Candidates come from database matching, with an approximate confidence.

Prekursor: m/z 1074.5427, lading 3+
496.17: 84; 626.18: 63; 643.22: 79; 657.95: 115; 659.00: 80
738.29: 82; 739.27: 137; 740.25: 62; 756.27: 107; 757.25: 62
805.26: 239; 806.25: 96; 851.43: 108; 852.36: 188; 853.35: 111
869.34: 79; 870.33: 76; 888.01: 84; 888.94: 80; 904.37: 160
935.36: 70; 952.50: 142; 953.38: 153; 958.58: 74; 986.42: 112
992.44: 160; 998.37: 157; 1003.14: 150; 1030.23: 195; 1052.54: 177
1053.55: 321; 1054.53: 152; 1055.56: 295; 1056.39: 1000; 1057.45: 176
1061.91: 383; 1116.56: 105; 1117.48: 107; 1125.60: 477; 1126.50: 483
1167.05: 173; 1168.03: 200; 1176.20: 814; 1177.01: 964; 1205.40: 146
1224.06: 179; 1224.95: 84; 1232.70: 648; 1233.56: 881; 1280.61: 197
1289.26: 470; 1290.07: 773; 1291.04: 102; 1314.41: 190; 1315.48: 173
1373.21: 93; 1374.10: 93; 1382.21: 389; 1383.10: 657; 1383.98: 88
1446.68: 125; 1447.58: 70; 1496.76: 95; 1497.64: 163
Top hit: INTQWLLTSGTTEAN(+0.98)AWKSTLVGHDTFTK - 0.90
Calculated monoisotopic mass: 3220.6041 Da
Precursor mass error: +0.7 ppm
Bond coverage: 12 of 28
From protein: Streptavidin (P22629)
Protein positions: 128-156
Species: Streptomyces avidinii
Order not fixed by the main ion series: I1-N2, T3-Q4, S9-K18, T20-L21, G23-D25, T26-F27, T28-K29
Ions assigned:
  496.17 y4
  626.18 b5-NH3
  643.22 b5
  756.27 b6
  757.25 b6 M+1
  805.26 y7
  806.25 y7 M+1
  851.43 b7-H2O
  852.36 b16++ or b7-NH3
  869.34 b7
  904.37 y8
  952.50 b8-H2O
  953.38 y17++ or b8-NH3
  992.44 b27+++
  1052.54 b19++
  1126.50 y21++
  1177.01 y22++
  1205.40 y11
  1233.56 y23++
  1290.07 y24++
  1383.10 y25++
  1497.64 y27++

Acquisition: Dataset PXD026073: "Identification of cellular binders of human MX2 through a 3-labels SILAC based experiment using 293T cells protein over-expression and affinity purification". The sample was taken from Homo sapiens. Recorded for this sample: strain: 293T; material: cell lysate; extract: streptavidin affinity purification. Peptides were produced with trypsin as the protease. Analysis was carried out on LTQ Orbitrap Velos. Fragment masses are of low resolution, good to about 0.5 m/z.